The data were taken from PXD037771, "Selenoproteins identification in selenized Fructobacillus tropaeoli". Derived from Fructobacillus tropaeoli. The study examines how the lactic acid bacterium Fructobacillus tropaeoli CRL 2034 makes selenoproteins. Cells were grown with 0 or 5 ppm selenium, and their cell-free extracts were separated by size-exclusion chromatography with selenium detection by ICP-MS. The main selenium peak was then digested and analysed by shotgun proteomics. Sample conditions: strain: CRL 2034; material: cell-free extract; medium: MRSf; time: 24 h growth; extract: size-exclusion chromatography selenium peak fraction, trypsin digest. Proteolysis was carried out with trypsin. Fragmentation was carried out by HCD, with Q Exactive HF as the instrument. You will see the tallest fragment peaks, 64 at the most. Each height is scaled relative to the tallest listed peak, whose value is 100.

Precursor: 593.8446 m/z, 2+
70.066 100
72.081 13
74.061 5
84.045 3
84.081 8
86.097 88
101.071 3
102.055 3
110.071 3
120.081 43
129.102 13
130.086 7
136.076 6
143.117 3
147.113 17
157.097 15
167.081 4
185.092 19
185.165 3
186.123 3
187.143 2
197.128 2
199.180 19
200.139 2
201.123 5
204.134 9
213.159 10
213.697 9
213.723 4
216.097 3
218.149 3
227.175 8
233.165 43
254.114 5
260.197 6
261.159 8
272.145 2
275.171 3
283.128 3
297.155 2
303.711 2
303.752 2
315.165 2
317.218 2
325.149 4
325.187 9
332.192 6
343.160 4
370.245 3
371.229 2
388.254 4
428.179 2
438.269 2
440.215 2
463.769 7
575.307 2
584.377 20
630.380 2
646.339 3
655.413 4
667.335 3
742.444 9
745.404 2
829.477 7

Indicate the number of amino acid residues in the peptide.
A total of 11 residues.

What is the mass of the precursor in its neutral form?
In daltons, 1185.675, from (m/z − 1.00728) × 2.

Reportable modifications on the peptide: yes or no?
Nope.

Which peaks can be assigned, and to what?
70.066 is immonium P, 72.081 is immonium V, 84.045 is immonium Q-17, 84.081 is immonium K-17, 86.097 is immonium L/I, 101.071 is immonium Q, 120.081 is immonium F, 129.102 is y1-18, 130.086 is y1-17, 147.113 is y1, 157.097 is int PS-28, 167.081 is int PS-18, 185.092 is int PS, 197.128 is int PV, 233.165 is a2, 260.197 is y2, 261.159 is b2, 325.187 is int PVQ, 343.160 is int PSSA, 370.245 is y3-18, 371.229 is y3-17, 388.254 is y3, 438.269 is int PVQI, 440.215 is int PSSAP, 463.769 is y9^2+, 584.377 is y5, 655.413 is y6, 742.444 is y7, 829.477 is y8

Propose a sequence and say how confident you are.
FLPSSAPVQIK (almost certain)